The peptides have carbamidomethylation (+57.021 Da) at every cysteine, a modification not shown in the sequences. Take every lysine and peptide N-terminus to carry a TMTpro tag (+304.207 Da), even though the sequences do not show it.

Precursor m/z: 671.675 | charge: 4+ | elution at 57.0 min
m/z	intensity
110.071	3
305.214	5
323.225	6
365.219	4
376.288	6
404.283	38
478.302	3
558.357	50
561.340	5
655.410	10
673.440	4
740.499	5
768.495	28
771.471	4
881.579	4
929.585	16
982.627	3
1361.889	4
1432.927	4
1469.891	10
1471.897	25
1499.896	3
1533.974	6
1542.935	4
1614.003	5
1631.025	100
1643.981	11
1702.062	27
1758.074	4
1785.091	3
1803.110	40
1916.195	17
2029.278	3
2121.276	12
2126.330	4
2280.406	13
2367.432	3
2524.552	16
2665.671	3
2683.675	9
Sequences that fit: {"VPGPLLTAPTAKPQKPR": "very high, 99%"}
Modified residues: only the fixed ones | Elemental formula: C105[13C]21H214N26[15N]6O30 | Calculated monoisotopic mass: 2682.6730 Da | Cleavages seen: 11 of 16 | Protein: Disco-interacting protein 2 homolog A (Dip2a, F1LZ43)
Fragment annotation:
y9: 1631.03
b3: 558.36
y11: 1803.11
b1: 404.28
b5: 768.50
y10: 1702.06
y12: 1916.20
y5: 929.59
y16: 2280.41
b4: 655.41
prec: 2683.68
a1: 376.29
y8: 1533.97
y9-NH3: 1614.00
cleaved tag: 305.21
a5: 740.50
y7: 1432.93
y14: 2126.33
int(PGPL): 365.22
b6: 881.58
y6: 1361.89
y13: 2029.28
b7: 982.63
int(PGPLL): 478.30
y11-H2O: 1785.09

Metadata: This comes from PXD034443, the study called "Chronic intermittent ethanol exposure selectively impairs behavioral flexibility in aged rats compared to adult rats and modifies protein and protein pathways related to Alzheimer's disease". Species sampled: Rattus norvegicus. Sample details: material: hippocampus; time: aged (70 weeks old at start); tmt mix: ethanol gavage and water gavage rats; fraction: 3. The digest was prepared with trypsin. The mass spectrometer was Q Exactive HF.